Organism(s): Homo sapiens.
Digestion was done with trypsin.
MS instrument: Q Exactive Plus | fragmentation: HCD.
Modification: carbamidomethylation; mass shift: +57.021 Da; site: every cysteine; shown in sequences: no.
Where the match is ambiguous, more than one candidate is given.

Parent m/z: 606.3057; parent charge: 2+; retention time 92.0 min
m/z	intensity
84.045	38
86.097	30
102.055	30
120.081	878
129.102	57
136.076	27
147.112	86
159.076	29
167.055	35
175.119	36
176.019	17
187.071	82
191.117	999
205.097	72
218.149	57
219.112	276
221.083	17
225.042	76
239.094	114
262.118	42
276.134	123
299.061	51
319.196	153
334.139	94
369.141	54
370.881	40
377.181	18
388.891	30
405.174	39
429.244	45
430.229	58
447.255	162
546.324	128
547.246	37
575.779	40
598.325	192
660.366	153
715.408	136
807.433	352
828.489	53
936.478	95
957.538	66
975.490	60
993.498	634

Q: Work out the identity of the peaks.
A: [(84.045, "immonium E-H2O"), (102.055, "immonium E"), (120.081, "immonium F"), (129.102, "y1-H2O"), (147.112, "y1"), (159.076, "int. GE-CO"), (187.071, "int. GE"), (191.117, "a2"), (205.097, "int. FG"), (218.149, "y2"), (219.112, "b2"), (262.118, "int. FN"), (276.134, "b3"), (319.196, "y3"), (334.139, "int. FGE"), (377.181, "a4"), (405.174, "b4"), (429.244, "y4-H2O"), (430.229, "y4-NH3"), (447.255, "y4"), (546.324, "y5"), (660.366, "y6"), (807.433, "y7"), (936.478, "y8"), (975.490, "y9-H2O"), (993.498, "y9")]

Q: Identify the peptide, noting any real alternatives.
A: AFGEFNVQTAK (firm)

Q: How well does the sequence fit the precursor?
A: Theory gives m/z 606.3064; the error is then -1.1 ppm.

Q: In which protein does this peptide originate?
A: Amyloid protein-binding protein 2 (APPBP2, Q92624), residues 420 to 430.

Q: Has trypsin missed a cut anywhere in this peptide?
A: It has none.

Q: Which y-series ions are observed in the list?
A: y1, y2, y3, y4, y5, y6, y7, y8 and y9.